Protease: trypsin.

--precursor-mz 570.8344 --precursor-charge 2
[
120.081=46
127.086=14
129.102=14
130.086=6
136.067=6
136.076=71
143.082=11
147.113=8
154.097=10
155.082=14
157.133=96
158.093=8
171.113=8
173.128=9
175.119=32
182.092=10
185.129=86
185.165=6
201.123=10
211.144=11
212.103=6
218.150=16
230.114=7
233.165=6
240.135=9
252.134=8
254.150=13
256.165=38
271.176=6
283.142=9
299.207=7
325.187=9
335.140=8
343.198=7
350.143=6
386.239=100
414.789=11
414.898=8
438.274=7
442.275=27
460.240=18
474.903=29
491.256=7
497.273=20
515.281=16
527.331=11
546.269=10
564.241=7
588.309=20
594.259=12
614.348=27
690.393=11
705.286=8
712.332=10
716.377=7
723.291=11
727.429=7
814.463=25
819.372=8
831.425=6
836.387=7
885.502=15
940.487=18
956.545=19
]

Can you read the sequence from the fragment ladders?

Neutral precursor mass: 1139.654 Da, from m/z 570.8344 at charge 2+.

Start at 19.018 (water plus a proton) and follow the y series from the C-terminus:
y1 147.113: +128.095 = K
y2 218.150: +71.037 = A
y4 386.239: +168.089 = possibly A + P
y5 515.281: +129.042 = E
y6 614.348: +99.067 = V
y7 727.429: +113.081 = L/I
y8 814.463: +87.034 = S
y9 885.502: +71.039 = A
y10 956.545: +71.043 = A
How far from the last y ion to MH+? 184.12 = possibly A + L/I

b ions: N-terminus first, starting mass one proton (1.007):
b2 185.129: +184.122 = possibly A + L/I
b3 256.165: +71.036 = A

Result: {184.122}AASLVE{168.089}AK, incomplete where a mass is shown. Leu and Ile weigh the same, so both are written L.

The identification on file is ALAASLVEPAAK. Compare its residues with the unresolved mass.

184.122 Da is AL, whose residues add up to 184.121.
168.089 Da is PA, whose residues add up to 168.090.
Total: 1139.655 Da calculated, 1139.654 Da from the precursor.

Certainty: near certain
Annotated peaks: {"y1-H2O": 129.102, "y1-NH3": 130.086, "int AA": 143.082, "y1": 147.113, "a2": 157.133, "b2": 185.129, "y2-NH3": 201.123, "int AAS-H2O": 212.103, "y2": 218.150, "int AAS": 230.114, "int PAA": 240.135, "b3": 256.165, "y3-H2O": 271.176, "int LAAS": 343.198, "y4": 386.239, "y5-H2O": 497.273, "y5": 515.281, "y6": 614.348, "y7": 727.429, "y8": 814.463, "y9": 885.502, "y10": 956.545}